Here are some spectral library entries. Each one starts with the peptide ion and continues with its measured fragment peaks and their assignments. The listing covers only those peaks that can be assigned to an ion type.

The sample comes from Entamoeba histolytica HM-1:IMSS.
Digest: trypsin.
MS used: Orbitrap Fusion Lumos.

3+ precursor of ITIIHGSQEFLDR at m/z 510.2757
<pre>
(158.092 4%) y1-NH3
(175.119 40%) y1
(187.144 79%) a2
(195.088 15%) internal-HG
(197.129 8%) b2-H2O
(215.139 47%) b2
(223.156 7%) internal-IH-CO
(251.150 14%) internal-IH
(273.119 4%) y2-NH3
(282.119 3%) internal-HGS
(290.146 7%) y2
(308.171 4%) internal-IHG
(310.213 4%) b3-H2O
(364.235 10%) internal-IIH
(403.230 14%) y3
(410.179 2%) internal-HGSQ
(465.282 5%) internal-TIIH
(532.289 3%) y4-H2O
(535.754 14%) y9-H2O++
(544.759 100%) y9++
(550.298 22%) y4
(601.301 17%) y10++
(657.844 11%) y11++
(679.341 14%) y5
(699.361 4%) y12-H2O++
(708.367 25%) y12++
(790.370 4%) y6-NH3
(807.397 7%) y6
(894.431 19%) y7
(933.444 6%) y8-H2O
(934.430 6%) y8-NH3
(951.451 97%) y8
(979.517 2%) b9
(1071.493 4%) y9-NH3
(1088.510 46%) y9
(1201.593 12%) y10
</pre>
Posterior probability: 0.99

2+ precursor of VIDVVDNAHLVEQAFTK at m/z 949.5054
<pre>
(185.165 47%) a2
(187.107 12%) internal-DV-CO
(199.144 4%) internal-VV
(213.160 26%) b2
(215.102 11%) internal-DV
(229.118 5%) internal-ID
(230.150 7%) y2-H2O
(248.161 36%) y2
(314.172 10%) internal-DVV
(328.187 100%) b3
(395.228 21%) y3
(399.260 22%) a4
(427.255 34%) b4
(466.266 17%) y4
(526.322 6%) b5
(577.299 5%) y5-NH3
(594.325 13%) y5
(629.335 8%) y11++
(641.351 5%) b6
(686.845 9%) y12++
(687.350 9%) y12++ iso1
(723.367 26%) y6
(736.380 16%) y13++
(785.913 14%) y14++
(822.434 24%) y7
(826.429 12%) b8
(834.917 6%) y15-NH3++
(843.426 21%) y15++
(899.970 7%) y16++
(935.518 28%) y8
(940.993 10%) precursor-NH3++
(963.488 20%) b9
(1072.577 35%) y9
(1076.574 13%) b10
(1143.616 15%) y10
(1175.641 15%) b11
(1257.662 16%) y11
(1304.682 9%) b12
(1355.662 5%) y12-NH3
(1372.686 36%) y12
(1432.743 7%) b13
(1471.752 30%) y13
(1503.775 12%) b14
(1570.813 8%) y14
(1650.841 6%) b15
(1685.838 13%) y15
</pre>
Posterior probability: 0.99

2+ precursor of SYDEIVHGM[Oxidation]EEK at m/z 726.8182
<pre>
(217.082 4%) internal-DE-CO
(223.108 100%) a2
(245.077 23%) internal-DE
(251.103 26%) b2
(258.144 11%) y2-H2O
(276.155 9%) y2
(279.098 6%) internal-YD
(358.162 7%) internal-DEI
(366.129 36%) b3
(373.660 4%) y6++
(387.188 4%) y3-H2O
(405.197 3%) y3
(408.141 6%) internal-YDE
(467.178 8%) a4
(471.165 3%) internal-HGM[Oxidation]E
(477.162 8%) b4-H2O
(488.235 3%) y4-CH4SO
(495.172 36%) b4
(544.259 4%) y9++
(545.257 18%) y5-CH4SO
(569.773 4%) y10-CH4SO++
(580.262 7%) a5
(590.247 5%) b5-H2O
(601.773 7%) y10++
(608.253 8%) b5
(609.255 31%) y5
(682.314 29%) y6-CH4SO
(694.820 14%) precursor-CH4SO++
(746.312 41%) y6
(781.383 28%) y7-CH4SO
(827.370 4%) y7-H2O
(844.383 4%) b7
(845.381 32%) y7
(894.466 11%) y8-CH4SO
(958.463 14%) y8
(1023.513 8%) y9-CH4SO
(1087.503 7%) y9
(1138.538 19%) y10-CH4SO
(1177.470 3%) b10
(1202.532 16%) y10
</pre>
Posterior probability: 0.99